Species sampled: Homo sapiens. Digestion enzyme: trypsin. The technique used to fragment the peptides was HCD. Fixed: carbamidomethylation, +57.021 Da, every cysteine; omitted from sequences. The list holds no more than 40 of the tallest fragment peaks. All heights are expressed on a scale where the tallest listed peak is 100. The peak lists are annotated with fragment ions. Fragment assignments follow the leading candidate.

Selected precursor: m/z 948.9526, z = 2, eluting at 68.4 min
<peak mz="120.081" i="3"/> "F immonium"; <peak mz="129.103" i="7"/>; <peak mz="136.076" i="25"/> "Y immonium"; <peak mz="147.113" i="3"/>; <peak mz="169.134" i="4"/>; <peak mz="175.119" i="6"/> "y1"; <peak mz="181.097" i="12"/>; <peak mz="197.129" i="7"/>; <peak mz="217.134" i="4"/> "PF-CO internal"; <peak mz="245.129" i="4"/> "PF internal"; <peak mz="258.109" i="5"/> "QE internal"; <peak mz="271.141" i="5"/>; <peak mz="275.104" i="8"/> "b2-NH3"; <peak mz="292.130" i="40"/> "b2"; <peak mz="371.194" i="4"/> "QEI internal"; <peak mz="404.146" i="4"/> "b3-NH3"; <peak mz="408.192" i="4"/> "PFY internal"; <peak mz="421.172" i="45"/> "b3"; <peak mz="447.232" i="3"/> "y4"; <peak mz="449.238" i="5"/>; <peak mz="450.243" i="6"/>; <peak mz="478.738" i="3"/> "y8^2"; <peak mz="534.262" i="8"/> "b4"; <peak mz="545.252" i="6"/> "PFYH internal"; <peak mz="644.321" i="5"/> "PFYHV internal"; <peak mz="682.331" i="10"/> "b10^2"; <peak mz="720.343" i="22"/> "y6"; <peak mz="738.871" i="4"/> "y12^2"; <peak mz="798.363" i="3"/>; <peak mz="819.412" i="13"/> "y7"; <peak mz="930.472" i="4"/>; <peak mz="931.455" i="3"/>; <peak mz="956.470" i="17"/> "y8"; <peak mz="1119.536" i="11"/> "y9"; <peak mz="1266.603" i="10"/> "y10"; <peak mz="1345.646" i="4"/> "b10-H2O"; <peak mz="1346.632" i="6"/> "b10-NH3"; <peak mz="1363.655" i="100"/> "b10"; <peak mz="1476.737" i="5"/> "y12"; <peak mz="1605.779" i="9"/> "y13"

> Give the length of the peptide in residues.
15 residues.

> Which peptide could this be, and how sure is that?
YQEIPFYHVWSGSQR [very strong]